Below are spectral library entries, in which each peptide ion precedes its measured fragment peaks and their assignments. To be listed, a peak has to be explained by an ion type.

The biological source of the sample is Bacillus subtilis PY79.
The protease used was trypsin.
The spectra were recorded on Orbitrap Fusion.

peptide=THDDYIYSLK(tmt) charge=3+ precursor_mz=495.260
110.071	15	immonium H
136.076	71	immonium Y
230.170	48	cleaved tag
239.114	19	b2
354.141	7	b3
368.121	7	int. HDD
376.276	100	y1
469.169	27	b4
489.361	30	y2
576.393	46	y3
604.238	22	a5
614.222	7	b5-H2O
632.233	30	b5
739.457	15	y4
745.317	11	b6
Est. probability: 0.99

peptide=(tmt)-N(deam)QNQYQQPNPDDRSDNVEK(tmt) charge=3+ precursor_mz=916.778
136.076	8	immonium Y
230.171	81	cleaved tag
345.198	100	b1
376.277	23	y1
473.258	11	b2
505.320	14	y2
587.304	12	b3
604.390	9	y3
687.366	9	a4
702.355	6	y10++
715.361	24	b4
718.434	23	y4
833.462	7	y5
850.429	11	a5
878.423	16	b5
920.490	10	y6
1006.482	13	b6
1076.592	32	y7
1134.541	25	b7
1191.622	28	y8
1202.575	8	y18++
1614.801	19	y12
2748.336	33	p
Est. probability: 0.99